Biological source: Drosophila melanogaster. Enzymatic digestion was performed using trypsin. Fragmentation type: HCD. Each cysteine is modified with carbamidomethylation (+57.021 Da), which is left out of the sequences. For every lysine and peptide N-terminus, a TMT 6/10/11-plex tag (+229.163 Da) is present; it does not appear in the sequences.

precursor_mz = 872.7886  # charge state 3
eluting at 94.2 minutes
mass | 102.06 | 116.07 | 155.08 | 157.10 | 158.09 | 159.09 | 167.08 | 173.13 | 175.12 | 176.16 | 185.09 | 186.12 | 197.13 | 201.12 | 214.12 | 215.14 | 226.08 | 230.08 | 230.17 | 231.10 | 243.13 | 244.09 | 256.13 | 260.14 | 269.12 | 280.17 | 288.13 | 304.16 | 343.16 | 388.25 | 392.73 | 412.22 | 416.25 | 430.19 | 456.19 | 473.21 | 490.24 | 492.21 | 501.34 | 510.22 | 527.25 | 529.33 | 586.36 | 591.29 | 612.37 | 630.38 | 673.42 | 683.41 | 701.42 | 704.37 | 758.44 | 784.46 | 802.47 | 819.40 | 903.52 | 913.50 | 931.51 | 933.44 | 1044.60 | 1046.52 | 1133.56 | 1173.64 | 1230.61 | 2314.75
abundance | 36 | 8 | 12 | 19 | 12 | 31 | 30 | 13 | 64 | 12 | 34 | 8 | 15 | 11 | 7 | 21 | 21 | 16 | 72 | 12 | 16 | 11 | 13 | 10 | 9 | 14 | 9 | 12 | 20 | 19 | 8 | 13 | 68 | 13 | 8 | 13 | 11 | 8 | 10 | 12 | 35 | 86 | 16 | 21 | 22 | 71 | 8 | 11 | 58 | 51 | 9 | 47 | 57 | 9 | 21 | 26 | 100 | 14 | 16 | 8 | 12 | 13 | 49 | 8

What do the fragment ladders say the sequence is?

The precursor, m/z 872.7886 with charge state 3+, has neutral mass 2615.344 Da.

Beginning at water plus a proton (19.018), read the y ions from the C-terminus:
y1 175.12: +156.10 = R
y2 304.16: +129.04 = E
y3 490.24: +186.08 = W
y4 591.29: +101.05 = T
y5 704.37: +113.08 = L/I
y6 819.40: +115.03 = D
y7 933.44: +114.04 = N
y8 1046.52: +113.08 = L/I
y9 1133.56: +87.04 = S
y10 1230.61: +97.05 = P
From the last y ion to the whole peptide (MH+): 1385.74 = a gap of unknown composition

b ions in order from the N-terminus, measured from a proton (1.007):
b1 416.25: +415.24 = W with the terminal +229.16
b2 529.33: +113.08 = L/I
b3 630.38: +101.05 = T
b4 701.42: +71.04 = A
b5 802.47: +101.05 = T
b6 931.51: +129.04 = E
b7 1044.60: +113.09 = L/I
b8 1173.64: +129.04 = E

From b 1173.64, y 1230.61 and the neutral mass: 213.11 = possibly G + R, or N + V (order not shown)

Reading, N- to C-terminus: WLTATELE<gap 213.11>PSLNDLTWER (unresolved stretches are given as masses). Any L could be I.

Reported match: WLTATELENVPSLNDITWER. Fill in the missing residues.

NV weighs 213.111, for the gap of 213.11.
The peptide's calculated mass is 2615.343 Da.

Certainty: very strong, 99%
Annotation: 102.06 = imm E | 157.10 = internal-PS-CO | 158.09 = y1-NH3 | 159.09 = imm W | 167.08 = internal-PS-H2O | 173.13 = internal-SL-CO | 175.12 = y1 | 185.09 = internal-PS | 186.12 = internal-NV-CO | 197.13 = internal-VP | 201.12 = internal-SL | 214.12 = internal-NV | 215.14 = internal-LT | 226.08 = internal-EN-H2O | 230.08 = internal-ND | 230.17 = tag ion | 231.10 = internal-TE | 243.13 = internal-EL | 244.09 = internal-EN | 260.14 = internal-TW-CO | 288.13 = internal-TW | 304.16 = y2 | 343.16 = internal-ENV | 388.25 = a1 | 412.22 = internal-PSLN | 416.25 = b1 | 430.19 = internal-SLND | 473.21 = y3-NH3 | 490.24 = y3 | 501.34 = a2 | 527.25 = internal-PSLND | 529.33 = b2 | 591.29 = y4 | 612.37 = b3-H2O | 630.38 = b3 | 673.42 = a4 | 683.41 = b4-H2O | 701.42 = b4 | 704.37 = y5 | 784.46 = b5-H2O | 802.47 = b5 | 819.40 = y6 | 903.52 = a6 | 913.50 = b6-H2O | 931.51 = b6 | 933.44 = y7 | 1044.60 = b7 | 1046.52 = y8 | 1133.56 = y9 | 1173.64 = b8 | 1230.61 = y10